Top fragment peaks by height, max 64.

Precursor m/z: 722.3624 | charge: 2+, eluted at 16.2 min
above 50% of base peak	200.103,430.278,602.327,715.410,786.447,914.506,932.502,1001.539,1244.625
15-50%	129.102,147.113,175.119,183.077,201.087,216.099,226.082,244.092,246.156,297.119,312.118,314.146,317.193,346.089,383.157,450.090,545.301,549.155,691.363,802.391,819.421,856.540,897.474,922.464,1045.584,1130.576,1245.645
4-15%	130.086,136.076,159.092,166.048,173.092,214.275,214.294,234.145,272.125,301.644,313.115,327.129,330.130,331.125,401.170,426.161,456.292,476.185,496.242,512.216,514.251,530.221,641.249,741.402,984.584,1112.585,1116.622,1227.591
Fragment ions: y1 at 175.119, y2 at 246.156, y3 at 317.193, y4 at 430.278, y5 at 545.301, y6 at 602.327, y7 at 715.410, y8 at 786.447, y9 at 914.506, y10 at 1001.539, y11 at 1130.576, y12 at 1244.625, b2 at 200.103, b3 at 314.146, b5 at 530.221, y9-NH3 at 897.474, y12-NH3 at 1227.591, b2-NH3 at 183.077, b3-NH3 at 297.119, b4-NH3 at 426.161, b6-NH3 at 641.249, int. SQ at 216.099, int. NE-H2O at 226.082, int. NE at 244.092, int. NES-H2O at 313.115, int. NES at 331.125
Proposed peptide: AQNESQALGDLAAR
Posterior probability: 0.99
Chemical formula: C58H98N20O23
Theoretical neutral mass: 1442.7114 Da
Bonds covered: 12 of 13
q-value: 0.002
Precursor neutral mass: 1442.710 Da
Termini: one end was not made by the enzyme
Order not shown by the fragments: A1-Q2

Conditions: Enzymatic digestion was performed using trypsin. Instrument used: Q Exactive HF. Fragmentation used: HCD.